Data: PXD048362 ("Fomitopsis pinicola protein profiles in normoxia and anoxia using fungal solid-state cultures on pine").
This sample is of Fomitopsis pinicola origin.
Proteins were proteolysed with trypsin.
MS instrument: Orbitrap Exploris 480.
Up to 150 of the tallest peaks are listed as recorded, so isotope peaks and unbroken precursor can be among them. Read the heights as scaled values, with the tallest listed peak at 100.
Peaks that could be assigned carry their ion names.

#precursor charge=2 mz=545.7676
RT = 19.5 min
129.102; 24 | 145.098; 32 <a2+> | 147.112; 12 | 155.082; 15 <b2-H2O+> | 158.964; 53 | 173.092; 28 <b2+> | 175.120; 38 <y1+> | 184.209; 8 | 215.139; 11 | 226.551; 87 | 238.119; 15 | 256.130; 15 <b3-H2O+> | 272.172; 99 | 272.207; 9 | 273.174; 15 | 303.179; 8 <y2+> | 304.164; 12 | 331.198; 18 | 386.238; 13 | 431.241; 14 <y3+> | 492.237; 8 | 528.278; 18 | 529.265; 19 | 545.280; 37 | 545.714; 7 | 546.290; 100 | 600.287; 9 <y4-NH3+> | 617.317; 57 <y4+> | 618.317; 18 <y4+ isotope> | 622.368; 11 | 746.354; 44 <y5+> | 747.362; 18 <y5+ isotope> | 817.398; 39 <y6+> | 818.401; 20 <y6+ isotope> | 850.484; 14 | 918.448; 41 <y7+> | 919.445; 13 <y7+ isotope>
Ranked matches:
1) ATTAEWQQR - 0.99
Modified residues: none
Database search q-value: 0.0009
From protein: Alpha-amylase (FOMPIDRAFT_144421, S8DMF8)
Residues: 18-26
Precursor neutral mass: 1089.521 Da
Termini: one end was not made by the enzyme
Order not fixed by the main ion series: A1-T2